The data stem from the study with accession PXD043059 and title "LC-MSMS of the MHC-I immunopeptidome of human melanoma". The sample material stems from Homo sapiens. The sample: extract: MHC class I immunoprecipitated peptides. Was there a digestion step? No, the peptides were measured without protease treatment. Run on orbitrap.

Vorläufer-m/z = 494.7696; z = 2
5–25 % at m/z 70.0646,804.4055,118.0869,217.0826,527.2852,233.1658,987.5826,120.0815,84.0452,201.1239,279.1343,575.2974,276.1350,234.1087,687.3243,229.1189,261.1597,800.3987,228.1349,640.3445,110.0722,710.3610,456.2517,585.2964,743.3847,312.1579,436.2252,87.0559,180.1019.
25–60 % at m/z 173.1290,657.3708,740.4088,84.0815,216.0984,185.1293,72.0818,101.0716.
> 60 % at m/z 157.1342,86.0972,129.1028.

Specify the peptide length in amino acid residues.
The peptide is 9 residues long.

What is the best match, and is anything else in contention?
ALM(+15.99)SRPAQV
Estimated confidence: confident, 99%

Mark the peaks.
* 70.06 = imm. P
* 72.08 = imm. V
* 84.05 = imm. Q-NH3
* 86.10 = imm. L/I
* 101.07 = imm. Q
* 118.09 = y1
* 157.13 = a2
* 185.13 = b2
* 228.13 = y2-H2O
* 229.12 = y2-NH3
* 436.23 = b8++
* 575.30 = b5
* 640.34 = y6-NH3
* 657.37 = y6
* 740.41 = y7-CH4SO
* 743.38 = b7
* 804.41 = y7

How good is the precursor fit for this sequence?
The calculated m/z is 494.7659, so the error is +7.6 ppm.

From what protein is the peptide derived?
Mitogen-activated protein kinase-binding protein 1 (MAPKBP1, O60336), residues 1121 to 1129.

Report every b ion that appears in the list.
b2, b5, b7 and b8.

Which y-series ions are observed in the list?
y1, y6 and y7.